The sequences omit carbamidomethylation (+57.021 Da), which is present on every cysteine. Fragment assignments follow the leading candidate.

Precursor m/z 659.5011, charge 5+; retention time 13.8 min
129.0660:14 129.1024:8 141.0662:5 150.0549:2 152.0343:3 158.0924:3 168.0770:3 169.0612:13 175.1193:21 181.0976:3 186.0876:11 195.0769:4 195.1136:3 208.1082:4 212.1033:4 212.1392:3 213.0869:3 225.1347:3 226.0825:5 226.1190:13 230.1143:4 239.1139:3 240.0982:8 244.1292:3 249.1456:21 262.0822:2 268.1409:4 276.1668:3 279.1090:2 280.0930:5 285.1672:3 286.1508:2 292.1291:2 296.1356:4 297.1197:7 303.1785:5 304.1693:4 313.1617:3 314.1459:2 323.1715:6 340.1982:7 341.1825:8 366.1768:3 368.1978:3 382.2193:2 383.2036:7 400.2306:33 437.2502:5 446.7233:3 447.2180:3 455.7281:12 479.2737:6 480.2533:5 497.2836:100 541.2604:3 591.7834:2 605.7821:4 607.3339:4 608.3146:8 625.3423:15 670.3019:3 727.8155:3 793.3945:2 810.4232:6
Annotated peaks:
* 175.1193 = y1+
* 303.1785 = y2+
* 400.2306 = y3+
* 497.2836 = y4+
* 249.1456 = y4++
* 625.3423 = y5+
* 810.4232 = y7+
* 285.1672 = b2+
* 455.7281 = b7++
* 541.2604 = b9++
* 605.7821 = b10++
* 670.3019 = b11++
* 727.8155 = b12++
* 158.0924 = y1-NH3+
* 286.1508 = y2-NH3+
* 382.2193 = y3-H2O+
* 383.2036 = y3-NH3+
* 479.2737 = y4-H2O+
* 480.2533 = y4-NH3+
* 608.3146 = y5-NH3+
* 793.3945 = y7-NH3+
* 268.1409 = b2-NH3+
* 446.7233 = b7-H2O++
* 447.2180 = b7-NH3++
* 186.0876 = int QG
* 195.1136 = int PP
* 212.1033 = int TQ-H2O
* 226.1190 = int QP
* 230.1143 = int TQ
* 244.1292 = int DK
* 314.1459 = int QGQ
* 323.1715 = int QPP
Interpretation: QRQPREDGNEEDKENQGDETQGQQPPQR
ID confidence: probable, 90%
Modifications: none
Chemical formula: C129H205N47O55
Explained intensity: 68%
Bond coverage: 12 of 27
Protein: Y-box-binding protein 1 (YBX1, P67809)
Position in protein: 252-279
Taxon: Homo sapiens

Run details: The sample under study is from Homo sapiens. Proteolytic enzyme: trypsin. Ion dissociation was performed by HCD.